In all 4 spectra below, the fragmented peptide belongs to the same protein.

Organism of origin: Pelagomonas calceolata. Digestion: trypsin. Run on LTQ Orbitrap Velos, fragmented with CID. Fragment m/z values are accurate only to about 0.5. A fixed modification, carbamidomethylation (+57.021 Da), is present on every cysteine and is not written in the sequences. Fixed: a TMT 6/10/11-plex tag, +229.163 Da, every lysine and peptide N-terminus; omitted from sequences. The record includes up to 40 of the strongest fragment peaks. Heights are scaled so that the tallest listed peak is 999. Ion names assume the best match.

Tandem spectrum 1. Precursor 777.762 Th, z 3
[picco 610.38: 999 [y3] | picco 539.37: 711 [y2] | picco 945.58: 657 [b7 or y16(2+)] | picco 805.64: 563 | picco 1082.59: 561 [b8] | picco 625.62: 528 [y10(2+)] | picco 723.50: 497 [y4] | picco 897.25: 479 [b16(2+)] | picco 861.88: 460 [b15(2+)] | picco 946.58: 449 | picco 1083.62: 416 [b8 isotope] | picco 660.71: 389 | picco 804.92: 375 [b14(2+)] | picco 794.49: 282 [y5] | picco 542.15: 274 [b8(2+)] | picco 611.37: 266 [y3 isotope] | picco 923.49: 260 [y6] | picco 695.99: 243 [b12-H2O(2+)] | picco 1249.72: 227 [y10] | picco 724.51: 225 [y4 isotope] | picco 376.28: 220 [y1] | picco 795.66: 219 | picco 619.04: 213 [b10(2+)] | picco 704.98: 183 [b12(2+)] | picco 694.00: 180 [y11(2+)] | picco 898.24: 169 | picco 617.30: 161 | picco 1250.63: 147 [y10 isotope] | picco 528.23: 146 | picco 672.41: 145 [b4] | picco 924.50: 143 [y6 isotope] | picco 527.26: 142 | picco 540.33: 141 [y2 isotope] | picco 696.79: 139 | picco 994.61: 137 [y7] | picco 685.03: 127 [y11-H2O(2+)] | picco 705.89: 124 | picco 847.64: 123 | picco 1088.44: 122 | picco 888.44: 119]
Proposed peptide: VIMVTGDHPGTAEAIAYK 99%

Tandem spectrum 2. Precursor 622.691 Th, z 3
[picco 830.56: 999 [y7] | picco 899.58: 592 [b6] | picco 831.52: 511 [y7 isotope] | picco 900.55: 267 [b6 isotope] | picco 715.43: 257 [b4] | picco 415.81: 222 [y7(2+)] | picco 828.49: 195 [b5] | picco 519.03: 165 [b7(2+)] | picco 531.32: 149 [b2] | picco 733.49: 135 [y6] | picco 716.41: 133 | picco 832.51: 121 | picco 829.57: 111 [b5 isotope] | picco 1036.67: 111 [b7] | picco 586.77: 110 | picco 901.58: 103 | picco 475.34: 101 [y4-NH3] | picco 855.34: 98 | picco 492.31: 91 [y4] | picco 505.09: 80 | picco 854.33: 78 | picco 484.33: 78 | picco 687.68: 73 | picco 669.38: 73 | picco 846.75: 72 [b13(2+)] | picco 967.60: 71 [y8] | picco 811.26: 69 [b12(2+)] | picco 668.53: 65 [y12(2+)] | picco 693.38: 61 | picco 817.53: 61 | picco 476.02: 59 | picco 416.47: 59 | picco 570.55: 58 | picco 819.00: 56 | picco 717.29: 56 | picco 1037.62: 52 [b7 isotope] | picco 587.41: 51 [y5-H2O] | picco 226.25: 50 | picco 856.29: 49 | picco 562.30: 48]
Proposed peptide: WDAILAHPQIVFAR 99%

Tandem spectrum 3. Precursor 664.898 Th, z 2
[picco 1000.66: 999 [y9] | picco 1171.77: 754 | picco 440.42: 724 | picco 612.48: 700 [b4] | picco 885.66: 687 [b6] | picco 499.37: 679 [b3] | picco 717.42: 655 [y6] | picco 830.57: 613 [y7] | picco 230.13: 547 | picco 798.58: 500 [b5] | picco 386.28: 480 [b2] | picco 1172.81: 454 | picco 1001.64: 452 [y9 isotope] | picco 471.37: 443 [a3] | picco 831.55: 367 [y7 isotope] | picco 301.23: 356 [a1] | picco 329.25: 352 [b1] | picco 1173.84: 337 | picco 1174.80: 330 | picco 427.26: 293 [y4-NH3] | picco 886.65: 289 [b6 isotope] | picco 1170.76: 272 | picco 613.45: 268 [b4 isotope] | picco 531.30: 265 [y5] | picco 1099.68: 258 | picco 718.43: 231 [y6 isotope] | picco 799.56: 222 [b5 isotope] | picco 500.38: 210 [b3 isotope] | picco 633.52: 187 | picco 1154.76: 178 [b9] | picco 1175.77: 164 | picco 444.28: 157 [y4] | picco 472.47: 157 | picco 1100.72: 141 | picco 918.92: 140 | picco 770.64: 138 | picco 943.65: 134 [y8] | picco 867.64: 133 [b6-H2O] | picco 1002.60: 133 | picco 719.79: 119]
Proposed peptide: VGILWSPTAR 99%

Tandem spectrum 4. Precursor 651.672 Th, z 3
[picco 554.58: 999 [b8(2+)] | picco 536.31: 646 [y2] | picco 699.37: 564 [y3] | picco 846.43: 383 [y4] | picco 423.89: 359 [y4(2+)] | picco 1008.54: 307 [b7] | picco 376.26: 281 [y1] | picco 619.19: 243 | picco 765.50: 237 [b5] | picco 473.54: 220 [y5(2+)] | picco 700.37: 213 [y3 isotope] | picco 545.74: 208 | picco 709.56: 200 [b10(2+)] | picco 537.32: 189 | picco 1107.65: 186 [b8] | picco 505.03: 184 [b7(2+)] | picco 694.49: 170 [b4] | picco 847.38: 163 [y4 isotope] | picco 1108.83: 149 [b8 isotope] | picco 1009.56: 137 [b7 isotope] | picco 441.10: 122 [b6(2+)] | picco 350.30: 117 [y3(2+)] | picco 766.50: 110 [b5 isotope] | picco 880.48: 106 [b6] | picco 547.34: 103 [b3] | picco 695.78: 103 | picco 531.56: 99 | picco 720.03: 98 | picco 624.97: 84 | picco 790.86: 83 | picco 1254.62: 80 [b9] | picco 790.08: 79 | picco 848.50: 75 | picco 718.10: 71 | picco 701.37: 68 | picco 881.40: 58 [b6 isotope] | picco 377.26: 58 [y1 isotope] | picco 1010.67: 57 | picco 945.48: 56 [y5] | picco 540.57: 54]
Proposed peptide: LGFFADQVM(+15.99)YCK 99%

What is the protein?
Cation-transporting P-type ATPase N-terminal domain-containing protein (PECAL_6P04890, A0A8J2T1N8).